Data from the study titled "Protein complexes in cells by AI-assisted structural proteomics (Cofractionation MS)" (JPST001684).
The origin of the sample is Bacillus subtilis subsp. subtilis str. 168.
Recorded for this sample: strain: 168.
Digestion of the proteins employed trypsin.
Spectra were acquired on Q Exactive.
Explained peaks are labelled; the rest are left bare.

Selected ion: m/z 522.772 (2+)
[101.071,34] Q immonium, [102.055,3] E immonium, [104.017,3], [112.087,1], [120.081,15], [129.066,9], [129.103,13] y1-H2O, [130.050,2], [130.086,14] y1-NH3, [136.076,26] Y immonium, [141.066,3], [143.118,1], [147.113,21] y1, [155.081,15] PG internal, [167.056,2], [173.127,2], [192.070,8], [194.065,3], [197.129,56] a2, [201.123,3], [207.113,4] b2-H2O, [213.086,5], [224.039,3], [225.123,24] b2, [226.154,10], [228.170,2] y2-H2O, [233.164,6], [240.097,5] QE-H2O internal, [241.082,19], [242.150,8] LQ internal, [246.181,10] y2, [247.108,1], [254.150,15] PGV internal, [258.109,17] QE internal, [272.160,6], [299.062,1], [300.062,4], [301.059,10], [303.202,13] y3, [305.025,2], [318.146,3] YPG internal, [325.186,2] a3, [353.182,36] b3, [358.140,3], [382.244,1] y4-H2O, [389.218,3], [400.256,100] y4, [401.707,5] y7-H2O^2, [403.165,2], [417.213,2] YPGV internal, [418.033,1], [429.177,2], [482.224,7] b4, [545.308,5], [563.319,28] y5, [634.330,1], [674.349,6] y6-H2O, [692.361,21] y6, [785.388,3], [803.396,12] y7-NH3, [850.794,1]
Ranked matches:
* [-17.0265]-QLQEYPGVK (prob. 0.99)
Mods: cyclisation to pyroglutamate on the N-terminus
Elemental formula: C48H73N11O15
Cleavages seen: 7 of 8
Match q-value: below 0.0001
Protein match: Surfactin synthase subunit 3 (srfAC, Q08787)
Location: 879-887
Species: Bacillus subtilis
Neutral mass: 1043.529 Da